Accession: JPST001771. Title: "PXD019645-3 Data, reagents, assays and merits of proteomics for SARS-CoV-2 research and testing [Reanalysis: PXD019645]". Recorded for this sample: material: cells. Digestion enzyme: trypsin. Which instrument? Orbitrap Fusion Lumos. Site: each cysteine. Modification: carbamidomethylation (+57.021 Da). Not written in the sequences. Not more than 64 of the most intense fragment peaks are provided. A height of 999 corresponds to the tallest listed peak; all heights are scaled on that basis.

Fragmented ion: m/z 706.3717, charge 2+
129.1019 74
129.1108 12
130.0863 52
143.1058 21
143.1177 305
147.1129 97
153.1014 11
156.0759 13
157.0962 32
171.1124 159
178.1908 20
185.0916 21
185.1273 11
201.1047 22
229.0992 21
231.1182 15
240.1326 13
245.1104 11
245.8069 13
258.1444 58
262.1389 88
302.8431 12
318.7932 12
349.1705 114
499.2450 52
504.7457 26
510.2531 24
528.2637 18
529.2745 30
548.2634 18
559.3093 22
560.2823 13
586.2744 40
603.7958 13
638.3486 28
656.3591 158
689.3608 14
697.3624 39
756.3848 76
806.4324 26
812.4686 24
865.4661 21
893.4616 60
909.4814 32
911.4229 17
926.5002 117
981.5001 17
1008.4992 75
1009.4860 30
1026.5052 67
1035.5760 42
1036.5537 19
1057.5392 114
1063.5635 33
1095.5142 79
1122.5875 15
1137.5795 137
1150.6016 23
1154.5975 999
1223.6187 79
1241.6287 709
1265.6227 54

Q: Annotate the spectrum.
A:
147.11,y1
262.14,y2
349.17,y3
559.31,y5
656.36,y6
812.47,y7
926.50,y8
1057.54,y9
529.27,y9++
1154.60,y10
1241.63,y11
171.11,b2
258.14,b3
756.38,b7
1063.56,b10
1150.60,b11
1265.62,b12
129.10,y1-H2O
130.09,y1-NH3
245.11,y2-NH3
638.35,y6-H2O
909.48,y8-NH3
1137.58,y10-NH3
1223.62,y11-H2O
153.10,b2-H2O
240.13,b3-H2O
143.12,a2
1035.58,a10
697.36,precursor-H2O++
157.10,internal-SP-CO
185.09,internal-SP
201.10,internal-PM-CO
229.10,internal-PM
499.25,internal-PMNR
510.25,internal-PPLSD

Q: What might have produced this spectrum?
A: {"GISPMNRPPLSDK": "near certain, 99%"}

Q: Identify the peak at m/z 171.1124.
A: That's b2 at m/z 171.1124, in other words the first 2 residues (GI), charge 1+.

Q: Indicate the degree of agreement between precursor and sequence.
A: Calculated m/z 706.3717 implies an error of -0.1 ppm.